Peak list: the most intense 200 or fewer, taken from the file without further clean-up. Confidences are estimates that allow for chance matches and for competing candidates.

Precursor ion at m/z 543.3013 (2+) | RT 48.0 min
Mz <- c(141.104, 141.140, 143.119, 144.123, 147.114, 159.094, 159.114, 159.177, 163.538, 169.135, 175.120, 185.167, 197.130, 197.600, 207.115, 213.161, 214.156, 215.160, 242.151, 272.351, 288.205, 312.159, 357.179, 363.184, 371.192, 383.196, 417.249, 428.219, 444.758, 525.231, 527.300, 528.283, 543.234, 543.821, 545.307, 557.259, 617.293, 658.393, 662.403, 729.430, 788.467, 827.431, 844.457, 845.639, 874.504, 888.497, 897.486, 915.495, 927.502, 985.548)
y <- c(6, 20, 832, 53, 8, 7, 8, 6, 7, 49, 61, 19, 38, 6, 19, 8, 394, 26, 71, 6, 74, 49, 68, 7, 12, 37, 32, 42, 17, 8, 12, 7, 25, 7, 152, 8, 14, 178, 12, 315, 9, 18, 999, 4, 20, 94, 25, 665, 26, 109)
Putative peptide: (cam)-LADALQELR
Match confidence: 0.85
PTMs: carbamidomethylation on the N-terminus | Molecular formula: C46H80N14O16 | Calculated monoisotopic mass: 1084.5877 Da | Error: +0.3 ppm | Share of listed intensity explained: 86% | Bonds covered: 8 of 8 | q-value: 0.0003 | Observed mass: 1084.588 Da | Stretches of unproven order: none
Peak identities: 844.46 y7, 143.12 a1, 915.50 y8, 214.16 a2, 729.43 y6, 658.39 y5, 545.31 y4, 288.21 y2, 242.15 b2, 357.18 b3, 175.12 y1, 144.12 a1 isotope, 428.22 b4, 417.25 y3, 215.16 a2 isotope, 897.49 y8-H2O, 827.43 y7-NH3, 527.30 y4-H2O, 528.28 y4-NH3

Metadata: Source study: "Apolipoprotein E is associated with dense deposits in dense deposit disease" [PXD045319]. Biological source: Homo sapiens. Sample details: material: laser-microdissected glomeruli (FFPE kidney biopsy); clinical group: C3 glomerulonephritis. The digest was prepared with trypsin.